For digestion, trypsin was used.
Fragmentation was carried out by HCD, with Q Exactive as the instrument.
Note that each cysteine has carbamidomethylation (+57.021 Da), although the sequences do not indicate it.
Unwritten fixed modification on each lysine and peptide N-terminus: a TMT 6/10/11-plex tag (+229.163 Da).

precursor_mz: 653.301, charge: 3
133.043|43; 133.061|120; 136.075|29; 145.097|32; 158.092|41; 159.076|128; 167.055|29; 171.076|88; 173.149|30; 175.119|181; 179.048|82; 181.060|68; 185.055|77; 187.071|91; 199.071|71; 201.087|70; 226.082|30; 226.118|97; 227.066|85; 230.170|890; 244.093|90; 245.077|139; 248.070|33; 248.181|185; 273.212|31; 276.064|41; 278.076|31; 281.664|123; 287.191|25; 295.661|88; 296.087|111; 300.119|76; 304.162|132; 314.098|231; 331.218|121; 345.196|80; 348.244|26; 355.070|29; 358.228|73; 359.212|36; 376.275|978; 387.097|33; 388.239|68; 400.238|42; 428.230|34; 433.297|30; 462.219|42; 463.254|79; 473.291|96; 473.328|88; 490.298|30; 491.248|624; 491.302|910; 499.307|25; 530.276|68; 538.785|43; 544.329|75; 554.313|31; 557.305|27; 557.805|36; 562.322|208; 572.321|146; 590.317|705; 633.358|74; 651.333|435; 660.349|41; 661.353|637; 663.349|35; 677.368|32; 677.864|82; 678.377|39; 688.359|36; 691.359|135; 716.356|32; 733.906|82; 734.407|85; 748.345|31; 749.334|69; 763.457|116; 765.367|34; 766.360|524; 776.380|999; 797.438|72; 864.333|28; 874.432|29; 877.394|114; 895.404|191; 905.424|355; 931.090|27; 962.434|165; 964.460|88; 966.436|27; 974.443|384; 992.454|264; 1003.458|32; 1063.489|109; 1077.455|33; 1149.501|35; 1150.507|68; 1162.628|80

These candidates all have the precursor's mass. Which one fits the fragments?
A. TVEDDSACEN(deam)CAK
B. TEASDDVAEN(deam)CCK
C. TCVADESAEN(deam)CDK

(C)
Matched b and y ion counts: 2 for A, 2 for B and 14 for C.

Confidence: firm
Annotated peaks:
376.275  y1
491.302  y2
651.333  y3
766.360  y4
895.404  y5
966.436  y6
331.218  b1
491.248  b2
590.317  b3
661.353  b4
776.380  b5
905.424  b6
992.454  b7
1063.489  b8
473.291  y2-H2O
748.345  y4-H2O
749.334  y4-NH3
877.394  y5-H2O
974.443  b7-H2O
463.254  a2
562.322  a3
633.358  a4
964.460  a7
159.076  internal SA
187.071  internal AD
201.087  internal AE
227.066  internal DE-H2O
245.077  internal DE
248.070  internal N(deam)C-CO
276.064  internal N(deam)C
133.043  C(cam) immonium
230.170  tag ion